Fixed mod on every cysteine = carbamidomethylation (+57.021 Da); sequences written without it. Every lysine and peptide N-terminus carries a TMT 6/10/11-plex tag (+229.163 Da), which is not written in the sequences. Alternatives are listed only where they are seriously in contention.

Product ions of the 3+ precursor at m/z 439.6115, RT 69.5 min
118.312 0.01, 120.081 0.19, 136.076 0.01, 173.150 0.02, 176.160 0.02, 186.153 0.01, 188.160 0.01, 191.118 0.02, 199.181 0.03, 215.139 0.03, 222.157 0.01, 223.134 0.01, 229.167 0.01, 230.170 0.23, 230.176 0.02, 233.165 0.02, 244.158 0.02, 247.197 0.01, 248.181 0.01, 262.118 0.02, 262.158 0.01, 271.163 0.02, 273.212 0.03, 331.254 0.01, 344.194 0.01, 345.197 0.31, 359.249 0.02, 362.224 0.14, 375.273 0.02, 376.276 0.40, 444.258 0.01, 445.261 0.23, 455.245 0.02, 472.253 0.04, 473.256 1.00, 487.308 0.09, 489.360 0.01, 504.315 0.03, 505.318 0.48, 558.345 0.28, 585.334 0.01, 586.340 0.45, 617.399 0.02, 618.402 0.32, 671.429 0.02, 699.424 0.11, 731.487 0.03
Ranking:
- DQILLEK (prob. 50%)
- DQLLLEK (prob. 50%)
Precursor neutral mass: 1315.813 Da
Assignments (best match): intact tag = 230.170, y2-H2O^2+ = 244.158, b1 = 345.197, y1-NH3 = 359.249, y1 = 376.276, a2 = 445.261, b2-H2O = 455.245, b2 = 473.256, y2-H2O = 487.308, y2 = 505.318, a3 = 558.345, b3 = 586.340, y3 = 618.402, a4 = 671.429, b4 = 699.424, y4 = 731.487

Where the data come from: The sample comes from Homo sapiens. Sample details: run type: fraction series; material: cells; fraction: 3. Peptides were produced with trypsin as the protease. Instrument = Q Exactive HF; fragmentation = HCD.